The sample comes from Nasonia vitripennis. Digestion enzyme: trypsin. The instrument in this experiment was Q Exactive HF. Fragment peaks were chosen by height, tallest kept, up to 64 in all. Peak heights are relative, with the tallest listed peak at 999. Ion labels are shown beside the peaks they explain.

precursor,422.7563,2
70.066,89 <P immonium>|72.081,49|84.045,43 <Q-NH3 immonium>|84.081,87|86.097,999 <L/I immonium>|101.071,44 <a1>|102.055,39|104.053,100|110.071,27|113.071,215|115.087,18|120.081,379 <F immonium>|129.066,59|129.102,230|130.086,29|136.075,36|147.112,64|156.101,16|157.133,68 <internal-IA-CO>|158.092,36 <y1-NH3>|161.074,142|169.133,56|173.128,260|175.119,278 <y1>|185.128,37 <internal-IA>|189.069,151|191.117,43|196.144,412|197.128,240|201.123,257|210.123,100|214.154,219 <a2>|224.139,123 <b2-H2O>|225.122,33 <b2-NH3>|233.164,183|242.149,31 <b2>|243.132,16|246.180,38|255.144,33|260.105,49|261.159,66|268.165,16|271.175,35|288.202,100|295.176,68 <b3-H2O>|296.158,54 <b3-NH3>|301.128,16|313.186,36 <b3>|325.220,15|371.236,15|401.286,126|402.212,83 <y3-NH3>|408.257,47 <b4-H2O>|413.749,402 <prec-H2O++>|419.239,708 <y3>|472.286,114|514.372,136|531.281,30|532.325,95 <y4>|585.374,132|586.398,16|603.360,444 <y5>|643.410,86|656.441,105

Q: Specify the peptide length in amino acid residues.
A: The peptide is 7 residues long.

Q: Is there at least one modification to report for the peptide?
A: No, none.

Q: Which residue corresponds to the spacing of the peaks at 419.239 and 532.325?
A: The gap comes to 113.086. The residue that fits is leucine or isoleucine (L/I), residue mass 113.084.

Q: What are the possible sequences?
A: QIALPFR
How sure: 95%
Probable second peptide in the scan: GMAAILLR, 2+, precursor 422.76. Ions: b2 189.069, b3 260.105, y2 288.202, y3 401.286, y4 514.372, y6 656.441